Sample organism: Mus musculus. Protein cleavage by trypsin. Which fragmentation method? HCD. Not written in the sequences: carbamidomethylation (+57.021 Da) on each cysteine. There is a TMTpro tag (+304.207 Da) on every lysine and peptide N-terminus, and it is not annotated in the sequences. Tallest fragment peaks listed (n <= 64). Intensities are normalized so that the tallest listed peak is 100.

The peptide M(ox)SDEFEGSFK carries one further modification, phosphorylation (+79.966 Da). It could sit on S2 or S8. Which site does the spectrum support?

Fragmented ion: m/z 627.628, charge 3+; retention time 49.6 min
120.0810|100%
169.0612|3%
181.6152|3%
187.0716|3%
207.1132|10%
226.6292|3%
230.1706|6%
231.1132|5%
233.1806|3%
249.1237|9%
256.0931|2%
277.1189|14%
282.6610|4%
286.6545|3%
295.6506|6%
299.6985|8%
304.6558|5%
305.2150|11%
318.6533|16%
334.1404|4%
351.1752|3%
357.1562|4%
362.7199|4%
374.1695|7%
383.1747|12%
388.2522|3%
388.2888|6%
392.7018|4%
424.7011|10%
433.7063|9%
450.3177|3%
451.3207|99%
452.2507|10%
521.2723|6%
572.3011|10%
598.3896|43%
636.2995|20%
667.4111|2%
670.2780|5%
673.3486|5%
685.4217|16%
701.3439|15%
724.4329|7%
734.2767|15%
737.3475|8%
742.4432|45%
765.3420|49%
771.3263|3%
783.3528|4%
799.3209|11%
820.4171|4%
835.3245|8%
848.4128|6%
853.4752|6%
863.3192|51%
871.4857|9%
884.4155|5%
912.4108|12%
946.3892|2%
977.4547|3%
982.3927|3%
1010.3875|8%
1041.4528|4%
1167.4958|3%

What is seen for y3 at 685.4217, y4 at 742.4432 and b4 at 863.3192 fits S2 and does not fit S8. The site turns out to be S2: M(ox)S(ph)DEFEGSFK.

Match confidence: high, 99%
Ion assignments: 451.32 = y1 | 598.39 = y2 | 299.70 = y2^2 | 685.42 = y3 | 742.44 = y4 | 871.49 = y5 | 452.25 = b1 | 734.28 = b3 | 863.32 = b4 | 1010.39 = b5 | 667.41 = y3-H2O | 724.43 = y4-H2O | 362.72 = y4-H2O^2 | 853.48 = y5-H2O | 521.27 = b2-H3PO4 | 636.30 = b3-H3PO4 | 670.28 = b3-CH4SO | 765.34 = b4-H3PO4 | 799.32 = b4-CH4SO | 912.41 = b5-H3PO4 | 946.39 = b5-CH4SO | 1041.45 = b6-H3PO4 | 835.32 = a4 | 982.39 = a5 | 169.06 = internal-EG-H2O | 187.07 = internal-EG | 249.12 = internal-EF-CO | 277.12 = internal-EF | 334.14 = internal-FEG | 120.08 = F immonium | 305.22 = intact tag